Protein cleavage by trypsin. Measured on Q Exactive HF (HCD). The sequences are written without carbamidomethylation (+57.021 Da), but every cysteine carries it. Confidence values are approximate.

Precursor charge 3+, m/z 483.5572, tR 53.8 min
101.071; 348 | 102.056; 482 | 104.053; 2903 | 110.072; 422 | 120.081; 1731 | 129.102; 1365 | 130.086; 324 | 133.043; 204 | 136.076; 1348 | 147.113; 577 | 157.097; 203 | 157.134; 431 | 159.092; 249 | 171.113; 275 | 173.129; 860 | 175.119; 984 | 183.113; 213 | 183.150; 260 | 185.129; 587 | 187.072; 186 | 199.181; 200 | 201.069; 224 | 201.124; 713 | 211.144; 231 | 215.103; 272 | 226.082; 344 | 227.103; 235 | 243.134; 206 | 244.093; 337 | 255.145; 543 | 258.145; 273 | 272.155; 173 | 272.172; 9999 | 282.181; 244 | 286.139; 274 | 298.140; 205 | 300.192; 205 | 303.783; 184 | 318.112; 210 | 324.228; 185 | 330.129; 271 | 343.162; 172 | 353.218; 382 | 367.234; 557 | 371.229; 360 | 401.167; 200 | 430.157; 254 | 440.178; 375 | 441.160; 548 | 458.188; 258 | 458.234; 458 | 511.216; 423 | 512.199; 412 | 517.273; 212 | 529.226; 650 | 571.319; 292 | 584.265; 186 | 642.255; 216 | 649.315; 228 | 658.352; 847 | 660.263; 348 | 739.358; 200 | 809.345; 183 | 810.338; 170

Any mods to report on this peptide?
No, none to report.

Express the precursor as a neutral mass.
Result 1447.650 Da; calc: (m/z − 1.00728) × 3.

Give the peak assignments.
175.119: y1 | 272.172: y2 | 458.234: y4 | 571.319: y5 | 658.352: y6 | 244.093: b2 | 343.162: b3 | 458.188: b4 | 529.226: b5 | 660.263: b6 | 255.145: y2-17 | 226.082: b2-18 | 440.178: b4-18 | 441.160: b4-17 | 511.216: b5-18 | 512.199: b5-17 | 642.255: b6-18 | 101.071: a1 | 157.134: int. LA-28 | 173.129: int. SL-28 | 183.113: int. SL-18 | 185.129: int. LA | 187.072: int. DA | 201.124: int. SL | 215.103: int. DV | 286.139: int. VDA | 318.112: int. DAM | 330.129: int. DVD | 401.167: int. DVDA | 104.053: Imm-M

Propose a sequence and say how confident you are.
{"QDVDAMMSLADPR": 0.99}